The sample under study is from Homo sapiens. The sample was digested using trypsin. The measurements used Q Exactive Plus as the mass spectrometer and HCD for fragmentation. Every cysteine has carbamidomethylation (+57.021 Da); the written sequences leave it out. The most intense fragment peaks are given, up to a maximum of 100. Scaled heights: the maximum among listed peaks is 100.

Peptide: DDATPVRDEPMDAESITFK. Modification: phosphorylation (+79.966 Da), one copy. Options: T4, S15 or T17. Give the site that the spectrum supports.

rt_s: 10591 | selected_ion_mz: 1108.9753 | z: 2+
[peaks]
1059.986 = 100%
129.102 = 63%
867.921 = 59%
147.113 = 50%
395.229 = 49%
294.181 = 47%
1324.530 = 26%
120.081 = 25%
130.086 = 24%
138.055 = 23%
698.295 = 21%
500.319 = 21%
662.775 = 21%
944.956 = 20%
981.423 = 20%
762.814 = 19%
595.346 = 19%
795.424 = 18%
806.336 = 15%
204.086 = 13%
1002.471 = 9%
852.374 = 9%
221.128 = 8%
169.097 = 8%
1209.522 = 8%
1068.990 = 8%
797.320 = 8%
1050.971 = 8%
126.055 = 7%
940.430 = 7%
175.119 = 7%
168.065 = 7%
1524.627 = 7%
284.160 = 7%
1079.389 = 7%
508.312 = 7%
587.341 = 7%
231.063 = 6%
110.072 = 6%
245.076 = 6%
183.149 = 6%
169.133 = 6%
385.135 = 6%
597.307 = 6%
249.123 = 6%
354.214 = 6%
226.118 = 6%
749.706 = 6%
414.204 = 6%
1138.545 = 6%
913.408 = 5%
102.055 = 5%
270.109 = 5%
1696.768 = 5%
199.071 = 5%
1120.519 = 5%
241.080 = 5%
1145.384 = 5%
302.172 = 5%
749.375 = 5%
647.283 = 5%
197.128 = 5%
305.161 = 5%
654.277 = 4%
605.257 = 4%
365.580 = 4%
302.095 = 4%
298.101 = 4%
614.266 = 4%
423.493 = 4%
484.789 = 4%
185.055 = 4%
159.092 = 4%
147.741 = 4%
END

The modification is assigned to T4: DDAT(ph)PVRDEPMDAESITFK. Ion(s) y5 at 595.346, y7 at 795.424 and y15++ at 867.921: match for T4, no match for S15. The ion evidence from y3 at 395.229, y5 at 595.346 and y15++ at 867.921 matches a modified T4 and not a modification on T17.

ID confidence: confident, 99%
Annotation: imm(E) = 102.055 | imm(F) = 120.081 | y1-H2O = 129.102 | y1-NH3 = 130.086 | y1 = 147.113 | internal PV-CO = 169.133 | internal PV = 197.128 | internal TF-CO = 221.128 | b2 = 231.063 | internal DE = 245.076 | internal TF = 249.123 | internal SIT-H2O = 284.160 | y2 = 294.181 | b3 = 302.095 | internal SIT = 302.172 | b4-H3PO4 = 385.135 | y3 = 395.229 | y4 = 508.312 | y5 = 595.346 | b12-H3PO4++ = 662.775 | b13-H3PO4++ = 698.295 | b14-H3PO4++ = 762.814 | y7 = 795.424 | b15-H3PO4++ = 806.336 | y15++ = 867.921 | b17-H3PO4++ = 913.408 | y17-H3PO4++ = 944.956 | b9-H3PO4 = 981.423 | y18-H3PO4++ = 1002.471 | precursor-H3PO4++ = 1059.986 | y10 = 1138.545 | b11-H3PO4 = 1209.522 | b14-H3PO4 = 1524.627